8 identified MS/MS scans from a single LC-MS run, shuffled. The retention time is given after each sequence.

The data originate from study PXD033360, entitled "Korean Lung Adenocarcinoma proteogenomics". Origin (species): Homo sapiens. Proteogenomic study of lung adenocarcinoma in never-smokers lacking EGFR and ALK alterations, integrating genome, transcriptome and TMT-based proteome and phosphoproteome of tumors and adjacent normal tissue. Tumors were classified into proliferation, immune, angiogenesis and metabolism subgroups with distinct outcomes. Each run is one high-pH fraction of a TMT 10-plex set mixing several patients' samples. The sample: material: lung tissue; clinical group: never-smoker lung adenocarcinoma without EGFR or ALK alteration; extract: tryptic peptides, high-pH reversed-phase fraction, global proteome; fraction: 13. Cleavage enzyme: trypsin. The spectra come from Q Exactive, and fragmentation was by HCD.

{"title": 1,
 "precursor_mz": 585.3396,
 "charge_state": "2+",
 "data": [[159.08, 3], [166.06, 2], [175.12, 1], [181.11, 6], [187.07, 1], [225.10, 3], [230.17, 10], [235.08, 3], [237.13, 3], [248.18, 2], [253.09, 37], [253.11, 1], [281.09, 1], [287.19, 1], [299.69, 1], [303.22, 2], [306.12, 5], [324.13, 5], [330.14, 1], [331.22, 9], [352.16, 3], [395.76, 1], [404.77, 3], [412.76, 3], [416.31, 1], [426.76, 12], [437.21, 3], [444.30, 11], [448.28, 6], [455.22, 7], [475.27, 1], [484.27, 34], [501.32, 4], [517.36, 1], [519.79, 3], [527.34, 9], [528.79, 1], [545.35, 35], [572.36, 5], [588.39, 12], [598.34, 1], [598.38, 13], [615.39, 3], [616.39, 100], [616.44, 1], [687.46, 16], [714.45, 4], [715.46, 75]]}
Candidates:
- [TMT6plex]-TLTAVHDAI | firm
Fragment annotation: 455.22 is y4+ | 331.22 is b1+ | 444.30 is b2+ | 545.35 is b3+ | 616.39 is b4+ | 715.46 is b5+ | 426.76 is b6++ | 484.27 is b7++ | 519.79 is b8++ | 437.21 is y4-H2O+ | 527.34 is b3-H2O+ | 598.38 is b4-H2O+ | 475.27 is b7-H2O++ | 303.22 is a1+ | 416.31 is a2+ | 517.36 is a3+ | 588.39 is a4+ | 687.46 is a5+ | 159.08 is internal-DA-CO | 187.07 is internal-DA | 225.10 is internal-HD-CO | 237.13 is internal-VH | 253.09 is internal-HD | 324.13 is internal-HDA | 352.16 is internal-VHD | 230.17 is cleaved tag
Retention time: 128.4 min

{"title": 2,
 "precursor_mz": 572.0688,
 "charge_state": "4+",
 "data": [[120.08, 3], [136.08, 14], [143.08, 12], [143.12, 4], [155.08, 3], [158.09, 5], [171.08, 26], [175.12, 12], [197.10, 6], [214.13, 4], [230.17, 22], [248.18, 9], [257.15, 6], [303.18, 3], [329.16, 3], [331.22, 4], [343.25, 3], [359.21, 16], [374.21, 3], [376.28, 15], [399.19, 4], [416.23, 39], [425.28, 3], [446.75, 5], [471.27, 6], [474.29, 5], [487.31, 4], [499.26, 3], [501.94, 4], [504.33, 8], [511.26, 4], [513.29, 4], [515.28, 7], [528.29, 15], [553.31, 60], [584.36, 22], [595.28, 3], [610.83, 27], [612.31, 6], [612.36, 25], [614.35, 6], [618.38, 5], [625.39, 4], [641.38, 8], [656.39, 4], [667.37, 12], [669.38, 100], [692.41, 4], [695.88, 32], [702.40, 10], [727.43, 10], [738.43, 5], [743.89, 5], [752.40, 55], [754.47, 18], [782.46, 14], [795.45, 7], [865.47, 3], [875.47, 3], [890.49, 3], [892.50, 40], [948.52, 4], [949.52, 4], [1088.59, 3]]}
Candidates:
- [TMT6plex]-EGPVGLP[Oxidation]GIDGRPGPIGPAGAR | good
Fragment annotation: 175.12 is y1+ | 303.18 is y3+ | 374.21 is y4+ | 471.27 is y5+ | 528.29 is y6+ | 738.43 is y8+ | 795.45 is y9+ | 892.50 is y10+ | 446.75 is y10++ | 553.31 is y12++ | 610.83 is y13++ | 667.37 is y14++ | 695.88 is y15++ | 752.40 is y16++ | 501.94 is y16+++ | 359.21 is b1+ | 416.23 is b2+ | 513.29 is b3+ | 612.36 is b4+ | 669.38 is b5+ | 782.46 is b6+ | 158.09 is y1-NH3+ | 511.26 is y6-NH3+ | 875.47 is y10-NH3+ | 1088.59 is y12-NH3+ | 743.89 is y16-NH3++ | 331.22 is a1+ | 584.36 is a4+ | 641.38 is a5+ | 754.47 is a6+ | 143.08 is internal-P[Oxidation]G-CO | 155.08 is internal-GP | 171.08 is internal-P[Oxidation]G | 214.13 is internal-GR | 329.16 is internal-DGR | 399.19 is internal-P[Oxidation]GID | 612.31 is internal-P[Oxidation]GIDGR | 230.17 is cleaved tag
Retention time: 137.4 min

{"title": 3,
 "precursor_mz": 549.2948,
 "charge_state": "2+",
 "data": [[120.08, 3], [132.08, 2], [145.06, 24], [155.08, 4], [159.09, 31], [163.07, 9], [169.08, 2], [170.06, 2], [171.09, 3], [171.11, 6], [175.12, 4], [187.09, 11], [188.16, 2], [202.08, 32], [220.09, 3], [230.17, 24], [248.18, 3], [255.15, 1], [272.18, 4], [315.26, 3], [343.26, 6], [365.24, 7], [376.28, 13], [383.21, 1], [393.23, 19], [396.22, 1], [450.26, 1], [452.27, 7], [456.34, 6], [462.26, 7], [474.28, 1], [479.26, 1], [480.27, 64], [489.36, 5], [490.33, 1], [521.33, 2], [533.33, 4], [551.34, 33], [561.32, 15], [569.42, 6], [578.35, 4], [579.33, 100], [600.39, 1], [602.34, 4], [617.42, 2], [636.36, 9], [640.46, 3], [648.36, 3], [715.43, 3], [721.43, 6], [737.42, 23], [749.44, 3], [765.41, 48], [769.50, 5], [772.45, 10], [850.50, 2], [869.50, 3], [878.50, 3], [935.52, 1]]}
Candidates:
- [TMT6plex]-YSVWIGGS | firm
Fragment annotation: 163.07 is y2+ | 220.09 is y3+ | 393.23 is b1+ | 480.27 is b2+ | 579.33 is b3+ | 765.41 is b4+ | 878.50 is b5+ | 935.52 is b6+ | 145.06 is y2-H2O+ | 202.08 is y3-H2O+ | 462.26 is b2-H2O+ | 561.32 is b3-H2O+ | 365.24 is a1+ | 452.27 is a2+ | 551.34 is a3+ | 737.42 is a4+ | 850.50 is a5+ | 171.11 is internal-IG | 159.09 is immonium W | 230.17 is cleaved tag
Retention time: 165.4 min

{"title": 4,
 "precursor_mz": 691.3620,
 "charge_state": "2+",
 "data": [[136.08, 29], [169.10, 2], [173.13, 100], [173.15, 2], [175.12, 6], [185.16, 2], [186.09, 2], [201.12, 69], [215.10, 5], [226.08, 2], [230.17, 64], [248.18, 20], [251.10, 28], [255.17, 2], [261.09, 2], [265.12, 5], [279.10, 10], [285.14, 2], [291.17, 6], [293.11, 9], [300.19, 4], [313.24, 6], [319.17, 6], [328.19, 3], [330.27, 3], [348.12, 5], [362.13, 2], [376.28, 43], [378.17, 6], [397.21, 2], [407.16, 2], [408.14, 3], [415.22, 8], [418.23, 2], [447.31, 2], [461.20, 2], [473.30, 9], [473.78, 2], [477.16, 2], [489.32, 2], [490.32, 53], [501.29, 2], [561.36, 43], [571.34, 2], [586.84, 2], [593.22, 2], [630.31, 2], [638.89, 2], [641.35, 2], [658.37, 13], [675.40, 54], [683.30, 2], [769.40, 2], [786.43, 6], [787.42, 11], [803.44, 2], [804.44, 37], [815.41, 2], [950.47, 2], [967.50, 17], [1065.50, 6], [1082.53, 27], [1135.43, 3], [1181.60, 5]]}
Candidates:
- SLVDYENANK[TMT6plex] | firm
Fragment annotation: 376.28 is y1+ | 490.32 is y2+ | 561.36 is y3+ | 675.40 is y4+ | 804.44 is y5+ | 967.50 is y6+ | 1082.53 is y7+ | 1181.60 is y8+ | 201.12 is b2+ | 300.19 is b3+ | 415.22 is b4+ | 473.30 is y2-NH3+ | 658.37 is y4-NH3+ | 786.43 is y5-H2O+ | 787.42 is y5-NH3+ | 950.47 is y6-NH3+ | 1065.50 is y7-NH3+ | 397.21 is b4-H2O+ | 173.13 is a2+ | 186.09 is internal-NA | 215.10 is internal-VD | 251.10 is internal-DY-CO | 265.12 is internal-YE-CO | 279.10 is internal-DY | 293.11 is internal-YE | 328.19 is internal-LVD | 378.17 is internal-VDY | 407.16 is internal-YEN | 408.14 is internal-DYE | 136.08 is immonium Y | 230.17 is cleaved tag
Retention time: 114.5 min

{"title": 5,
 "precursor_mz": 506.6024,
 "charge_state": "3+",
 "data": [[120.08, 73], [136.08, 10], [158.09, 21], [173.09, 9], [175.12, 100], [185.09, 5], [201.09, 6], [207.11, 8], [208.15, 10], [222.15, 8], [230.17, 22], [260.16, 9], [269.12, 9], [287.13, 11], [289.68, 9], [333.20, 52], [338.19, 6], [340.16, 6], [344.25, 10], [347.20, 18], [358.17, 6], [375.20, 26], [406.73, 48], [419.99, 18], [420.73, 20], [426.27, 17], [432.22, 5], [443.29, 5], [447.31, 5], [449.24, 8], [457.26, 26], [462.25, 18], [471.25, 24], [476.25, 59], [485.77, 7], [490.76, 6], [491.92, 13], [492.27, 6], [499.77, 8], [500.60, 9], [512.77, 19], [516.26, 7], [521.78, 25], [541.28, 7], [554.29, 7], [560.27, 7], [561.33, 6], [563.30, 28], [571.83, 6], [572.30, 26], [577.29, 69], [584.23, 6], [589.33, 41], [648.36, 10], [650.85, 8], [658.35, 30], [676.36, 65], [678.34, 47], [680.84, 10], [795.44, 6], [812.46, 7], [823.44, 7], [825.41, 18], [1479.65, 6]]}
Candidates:
- [TMT6plex]-RGYSFTTTAER | firm
Fragment annotation: 175.12 is y1+ | 375.20 is y3+ | 476.25 is y4+ | 577.29 is y5+ | 678.34 is y6+ | 825.41 is y7+ | 443.29 is b2+ | 222.15 is b2++ | 347.20 is b4++ | 420.73 is b5++ | 471.25 is b6++ | 521.78 is b7++ | 572.30 is b8++ | 158.09 is y1-NH3+ | 287.13 is y2-NH3+ | 358.17 is y3-NH3+ | 560.27 is y5-NH3+ | 426.27 is b2-NH3+ | 589.33 is b3-NH3+ | 676.36 is b4-NH3+ | 338.19 is b4-H2O++ | 823.44 is b5-NH3+ | 462.25 is b6-H2O++ | 512.77 is b7-H2O++ | 563.30 is b8-H2O++ | 500.60 is p-H2O+++ | 173.09 is internal-TA | 201.09 is internal-AE | 120.08 is immonium F | 136.08 is immonium Y | 230.17 is cleaved tag
Retention time: 94.8 min

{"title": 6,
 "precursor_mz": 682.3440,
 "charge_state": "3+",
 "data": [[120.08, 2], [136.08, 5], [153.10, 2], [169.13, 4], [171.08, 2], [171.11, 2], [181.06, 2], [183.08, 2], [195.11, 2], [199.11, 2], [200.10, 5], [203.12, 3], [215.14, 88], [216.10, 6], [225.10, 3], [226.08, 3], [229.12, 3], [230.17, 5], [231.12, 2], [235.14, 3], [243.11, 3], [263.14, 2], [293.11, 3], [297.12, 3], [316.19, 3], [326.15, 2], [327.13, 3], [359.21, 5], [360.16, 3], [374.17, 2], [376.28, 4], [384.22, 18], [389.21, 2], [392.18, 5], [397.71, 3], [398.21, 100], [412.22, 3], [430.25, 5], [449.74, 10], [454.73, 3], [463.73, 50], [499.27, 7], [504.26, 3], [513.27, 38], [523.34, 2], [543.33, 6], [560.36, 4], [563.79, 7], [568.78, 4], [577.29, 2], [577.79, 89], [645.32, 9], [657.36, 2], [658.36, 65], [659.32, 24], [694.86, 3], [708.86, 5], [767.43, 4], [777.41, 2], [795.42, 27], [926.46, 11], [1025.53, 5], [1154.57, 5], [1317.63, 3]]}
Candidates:
- [TMT6plex]-EALDHMVEYVAQNTPV | firm
Fragment annotation: 215.14 is y2+ | 316.19 is y3+ | 359.21 is b1+ | 430.25 is b2+ | 543.33 is b3+ | 658.36 is b4+ | 795.42 is b5+ | 398.21 is b5++ | 926.46 is b6+ | 463.73 is b6++ | 1025.53 is b7+ | 513.27 is b7++ | 1154.57 is b8+ | 577.79 is b8++ | 1317.63 is b9+ | 659.32 is b9++ | 708.86 is b10++ | 412.22 is y4-H2O+ | 777.41 is b5-H2O+ | 389.21 is b5-H2O++ | 454.73 is b6-H2O++ | 504.26 is b7-H2O++ | 568.78 is b8-H2O++ | 767.43 is a5+ | 171.11 is internal-VA | 199.11 is internal-TP | 200.10 is internal-AQ | 203.12 is internal-MV-CO | 216.10 is internal-NT | 229.12 is internal-LD | 231.12 is internal-MV | 235.14 is internal-YV-CO | 243.11 is internal-QN | 263.14 is internal-YV | 293.11 is internal-EY | 360.16 is internal-MVE | 374.17 is internal-VEY-H2O | 392.18 is internal-VEY | 136.08 is immonium Y | 230.17 is cleaved tag
Retention time: 174.4 min

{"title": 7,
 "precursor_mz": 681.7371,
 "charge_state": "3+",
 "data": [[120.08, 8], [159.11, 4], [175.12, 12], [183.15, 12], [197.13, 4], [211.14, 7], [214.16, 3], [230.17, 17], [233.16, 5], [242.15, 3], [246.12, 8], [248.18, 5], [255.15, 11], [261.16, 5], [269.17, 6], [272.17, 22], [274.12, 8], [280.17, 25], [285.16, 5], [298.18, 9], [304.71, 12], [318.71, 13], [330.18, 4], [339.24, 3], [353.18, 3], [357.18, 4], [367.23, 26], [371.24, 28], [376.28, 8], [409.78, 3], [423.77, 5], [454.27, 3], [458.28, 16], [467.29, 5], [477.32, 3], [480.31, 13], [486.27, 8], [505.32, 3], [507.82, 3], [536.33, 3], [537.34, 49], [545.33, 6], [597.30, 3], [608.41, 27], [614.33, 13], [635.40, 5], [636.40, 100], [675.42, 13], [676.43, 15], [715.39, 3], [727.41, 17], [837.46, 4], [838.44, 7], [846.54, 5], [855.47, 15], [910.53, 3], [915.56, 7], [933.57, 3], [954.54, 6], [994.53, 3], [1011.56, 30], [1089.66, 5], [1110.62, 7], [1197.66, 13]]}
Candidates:
- [TMT6plex]-HLGVPLSVGVQLQDVPR | firm
Fragment annotation: 175.12 is y1+ | 272.17 is y2+ | 371.24 is y3+ | 486.27 is y4+ | 614.33 is y5+ | 727.41 is y6+ | 855.47 is y7+ | 954.54 is y8+ | 1011.56 is y9+ | 1110.62 is y10+ | 1197.66 is y11+ | 367.23 is b1+ | 480.31 is b2+ | 537.34 is b3+ | 269.17 is b3++ | 636.40 is b4+ | 318.71 is b4++ | 846.54 is b6+ | 423.77 is b6++ | 933.57 is b7+ | 467.29 is b7++ | 1089.66 is b9+ | 545.33 is b9++ | 255.15 is y2-NH3+ | 597.30 is y5-NH3+ | 837.46 is y7-H2O+ | 838.44 is y7-NH3+ | 994.53 is y9-NH3+ | 915.56 is b7-H2O+ | 458.28 is b7-H2O++ | 507.82 is b8-H2O++ | 536.33 is b9-H2O++ | 339.24 is a1+ | 608.41 is a4+ | 183.15 is internal-PL-CO | 197.13 is internal-VP | 211.14 is internal-PL | 214.16 is internal-QL-CO | 242.15 is internal-QL | 280.17 is internal-PLS-H2O | 285.16 is internal-GVQ | 298.18 is internal-PLS | 357.18 is internal-LQD | 454.27 is internal-PLSVG | 230.17 is cleaved tag
Retention time: 151.7 min

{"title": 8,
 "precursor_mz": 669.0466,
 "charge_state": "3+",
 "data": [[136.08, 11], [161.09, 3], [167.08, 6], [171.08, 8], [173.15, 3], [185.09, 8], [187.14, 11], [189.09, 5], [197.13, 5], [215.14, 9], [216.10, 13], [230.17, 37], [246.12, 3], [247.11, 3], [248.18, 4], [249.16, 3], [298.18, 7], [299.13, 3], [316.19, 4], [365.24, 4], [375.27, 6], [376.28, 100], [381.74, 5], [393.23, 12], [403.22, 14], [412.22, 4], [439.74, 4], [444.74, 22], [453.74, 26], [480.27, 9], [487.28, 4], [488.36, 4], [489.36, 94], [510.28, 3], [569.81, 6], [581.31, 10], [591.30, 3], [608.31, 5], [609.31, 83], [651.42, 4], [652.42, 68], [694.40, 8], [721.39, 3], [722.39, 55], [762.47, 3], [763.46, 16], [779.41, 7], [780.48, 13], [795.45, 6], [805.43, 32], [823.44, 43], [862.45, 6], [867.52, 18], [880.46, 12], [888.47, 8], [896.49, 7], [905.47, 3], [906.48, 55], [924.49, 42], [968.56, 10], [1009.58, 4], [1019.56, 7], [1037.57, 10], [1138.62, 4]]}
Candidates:
- [TMT6plex]-YSELTTLTSQYIK[TMT6plex] | firm
Fragment annotation: 376.28 is y1+ | 489.36 is y2+ | 652.42 is y3+ | 780.48 is y4+ | 867.52 is y5+ | 968.56 is y6+ | 393.23 is b1+ | 480.27 is b2+ | 609.31 is b3+ | 722.39 is b4+ | 823.44 is b5+ | 924.49 is b6+ | 1037.57 is b7+ | 1138.62 is b8+ | 762.47 is y4-H2O+ | 763.46 is y4-NH3+ | 591.30 is b3-H2O+ | 805.43 is b5-H2O+ | 906.48 is b6-H2O+ | 1019.56 is b7-H2O+ | 365.24 is a1+ | 581.31 is a3+ | 694.40 is a4+ | 795.45 is a5+ | 896.49 is a6+ | 1009.58 is a7+ | 161.09 is internal-TS-CO | 171.08 is internal-TS-H2O | 187.14 is internal-LT-CO | 189.09 is internal-TS | 197.13 is internal-LT-H2O | 215.14 is internal-LT | 216.10 is internal-SQ | 298.18 is internal-LTT-H2O | 316.19 is internal-LTT | 403.22 is internal-TLTS | 136.08 is immonium Y | 230.17 is cleaved tag
Retention time: 164.2 min